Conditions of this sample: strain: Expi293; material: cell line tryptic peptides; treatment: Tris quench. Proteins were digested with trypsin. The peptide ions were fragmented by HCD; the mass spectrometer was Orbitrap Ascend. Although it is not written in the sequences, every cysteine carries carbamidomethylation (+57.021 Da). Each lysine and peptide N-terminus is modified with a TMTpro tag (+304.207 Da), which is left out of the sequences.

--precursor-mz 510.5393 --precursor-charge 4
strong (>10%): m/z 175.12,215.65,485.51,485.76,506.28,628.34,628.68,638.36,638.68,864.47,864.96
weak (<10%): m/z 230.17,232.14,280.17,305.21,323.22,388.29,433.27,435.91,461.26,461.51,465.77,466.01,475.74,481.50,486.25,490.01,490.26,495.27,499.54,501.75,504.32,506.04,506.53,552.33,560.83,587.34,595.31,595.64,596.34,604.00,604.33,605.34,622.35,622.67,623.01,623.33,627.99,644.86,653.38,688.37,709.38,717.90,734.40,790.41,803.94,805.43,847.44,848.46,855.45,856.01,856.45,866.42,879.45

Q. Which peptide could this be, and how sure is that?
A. QATENAKEEVRR (prob. 0.99)

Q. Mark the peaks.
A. 175.12 is y1, 215.65 is y3^2+, 688.37 is y5, 653.38 is y8^2+, 435.91 is y8^3+, 717.90 is y9^2+, 803.94 is y11^2+, 433.27 is b1, 734.40 is b4, 805.43 is b9^2+, 622.35 is b11^3+, 552.33 is y6-17^2+, 644.86 is y8-17^2+, 709.38 is y9-17^2+, 587.34 is b3-18, 506.04 is prec-18^4+, 506.28 is prec-17^4+, 305.21 is tag ion, 506.53 is prec-17^4+ M+1

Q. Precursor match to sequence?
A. -6.6 ppm, based on a calculated m/z of 510.5427.

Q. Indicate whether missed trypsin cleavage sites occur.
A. 2, located after K7 and R11.